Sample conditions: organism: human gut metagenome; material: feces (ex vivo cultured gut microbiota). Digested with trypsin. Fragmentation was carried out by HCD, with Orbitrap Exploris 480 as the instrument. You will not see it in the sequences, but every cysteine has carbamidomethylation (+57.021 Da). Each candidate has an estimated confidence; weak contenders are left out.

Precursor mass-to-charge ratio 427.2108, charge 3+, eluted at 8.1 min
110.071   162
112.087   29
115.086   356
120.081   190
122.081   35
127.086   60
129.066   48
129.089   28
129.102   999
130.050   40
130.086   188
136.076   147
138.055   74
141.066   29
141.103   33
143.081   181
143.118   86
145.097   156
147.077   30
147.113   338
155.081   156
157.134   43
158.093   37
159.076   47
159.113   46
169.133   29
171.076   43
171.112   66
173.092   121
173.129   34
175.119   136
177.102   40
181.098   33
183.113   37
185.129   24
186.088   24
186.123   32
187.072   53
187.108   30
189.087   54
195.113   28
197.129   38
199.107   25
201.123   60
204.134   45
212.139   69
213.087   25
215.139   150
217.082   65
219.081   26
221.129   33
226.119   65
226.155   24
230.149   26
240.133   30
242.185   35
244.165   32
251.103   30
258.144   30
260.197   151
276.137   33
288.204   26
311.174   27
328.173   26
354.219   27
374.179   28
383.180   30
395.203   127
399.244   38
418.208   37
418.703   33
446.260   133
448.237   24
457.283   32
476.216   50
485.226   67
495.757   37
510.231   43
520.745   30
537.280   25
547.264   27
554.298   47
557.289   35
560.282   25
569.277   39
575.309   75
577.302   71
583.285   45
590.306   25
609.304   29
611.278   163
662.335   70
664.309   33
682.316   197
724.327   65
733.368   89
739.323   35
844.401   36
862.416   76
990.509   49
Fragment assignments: y(1) (147.113), y(2) (260.197), y(4) (446.260), y(5) (575.309), y(6) (662.335), y(7) (733.368), y(8) (862.416), y(9) (990.509), y(9)^2 (495.757), y(10)^2 (569.277), b(2) (143.081), b(4) (418.208), y(1)-H2O (129.102), y(1)-NH3 (130.086), y(2)-H2O (242.185), y(5)-H2O (557.289), y(8)-H2O (844.401), y(10)-CH4SO^2 (537.280), b(3)-CH4SO (226.119), a(2) (115.086), int AM(ox)KE (476.216)
Candidate sequences:
- AAM(ox)KEASEGELK (confidence 0.99)
Formula: C52H90N14O21S
Calculated mass: 1278.6126 Da
Precursor mass error: -1.6 ppm
Backbone bonds with an ion: 9 of 11
Neutral mass: 1278.611 Da
Residues the ladder does not order: G9-E10